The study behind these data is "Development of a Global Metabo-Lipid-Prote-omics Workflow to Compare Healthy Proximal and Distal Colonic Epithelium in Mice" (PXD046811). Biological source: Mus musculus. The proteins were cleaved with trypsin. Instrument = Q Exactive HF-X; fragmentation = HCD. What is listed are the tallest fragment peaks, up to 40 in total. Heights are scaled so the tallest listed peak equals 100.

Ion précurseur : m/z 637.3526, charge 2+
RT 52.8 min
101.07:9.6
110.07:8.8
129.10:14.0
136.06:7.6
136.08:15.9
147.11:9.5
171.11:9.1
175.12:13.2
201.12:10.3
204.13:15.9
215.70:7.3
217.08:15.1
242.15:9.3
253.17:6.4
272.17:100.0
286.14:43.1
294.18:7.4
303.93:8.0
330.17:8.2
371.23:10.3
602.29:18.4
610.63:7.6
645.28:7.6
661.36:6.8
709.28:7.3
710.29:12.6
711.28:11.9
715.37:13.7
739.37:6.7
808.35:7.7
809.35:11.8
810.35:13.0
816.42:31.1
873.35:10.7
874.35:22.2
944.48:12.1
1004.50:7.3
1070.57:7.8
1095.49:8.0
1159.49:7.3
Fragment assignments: 147.11 -> y1; 204.13 -> y2; 1004.50 -> y9; 1070.57 -> b9; 129.10 -> y1-H2O; 253.17 -> b2-NH3
Possible peptides:
1. LRPELC[Carbamidomethyl]STLGK, probability 0.90
Molecular formula: C54H96N16O17S | Calculated mass: 1272.6860 Da | Precursor error: +3.6 ppm | Matched intensity: 11% | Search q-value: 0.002 | Organism: Mus musculus | Observed mass: 1272.691 Da
Looks chimeric with: TDLQTITNDPR (2+, m/z 637.32): 175.12 -> y1; 217.08 -> b2; 272.17 -> y2; 330.17 -> b3; 602.29 -> y5; 715.37 -> y6; 816.42 -> y7; 944.48 -> y8